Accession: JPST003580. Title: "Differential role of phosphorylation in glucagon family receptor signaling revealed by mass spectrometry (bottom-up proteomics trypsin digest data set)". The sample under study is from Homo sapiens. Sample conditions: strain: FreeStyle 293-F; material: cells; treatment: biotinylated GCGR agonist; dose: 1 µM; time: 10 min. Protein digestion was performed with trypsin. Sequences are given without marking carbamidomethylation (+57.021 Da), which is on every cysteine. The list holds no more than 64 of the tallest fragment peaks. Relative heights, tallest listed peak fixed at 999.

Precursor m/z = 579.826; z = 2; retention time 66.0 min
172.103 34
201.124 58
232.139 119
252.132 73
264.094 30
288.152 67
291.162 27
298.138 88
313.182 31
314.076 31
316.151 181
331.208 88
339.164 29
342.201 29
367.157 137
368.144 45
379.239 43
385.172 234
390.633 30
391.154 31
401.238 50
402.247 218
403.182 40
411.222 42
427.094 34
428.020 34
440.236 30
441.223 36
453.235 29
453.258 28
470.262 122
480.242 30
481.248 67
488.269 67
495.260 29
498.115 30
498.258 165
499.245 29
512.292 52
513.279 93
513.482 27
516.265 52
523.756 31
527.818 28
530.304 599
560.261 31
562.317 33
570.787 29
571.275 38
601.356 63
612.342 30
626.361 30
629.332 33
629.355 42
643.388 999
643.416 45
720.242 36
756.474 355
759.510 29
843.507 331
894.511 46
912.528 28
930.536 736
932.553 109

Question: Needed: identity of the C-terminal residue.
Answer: It is arginine (R).

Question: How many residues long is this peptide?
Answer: Number of residues: 11.

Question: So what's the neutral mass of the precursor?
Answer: The expression (m/z − 1.00728) × 2 evaluates to 1157.637 Da.

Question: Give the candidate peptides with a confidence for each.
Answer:
1. DLSSLLQAVGR, 99%

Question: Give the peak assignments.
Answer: 232.139: y2 | 331.208: y3 | 402.247: y4 | 530.304: y5 | 643.388: y6 | 756.474: y7 | 843.507: y8 | 930.536: y9 | 316.151: b3 | 403.182: b4 | 516.265: b5 | 629.355: b6 | 513.279: y5-NH3 | 626.361: y6-NH3 | 912.528: y9-H2O | 298.138: b3-H2O | 385.172: b4-H2O | 498.258: b5-H2O | 201.124: a2 | 288.152: a3 | 488.269: a5 | 601.356: a6 | 401.238: LSSL internal

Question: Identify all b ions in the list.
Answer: b3, b4, b5 and b6.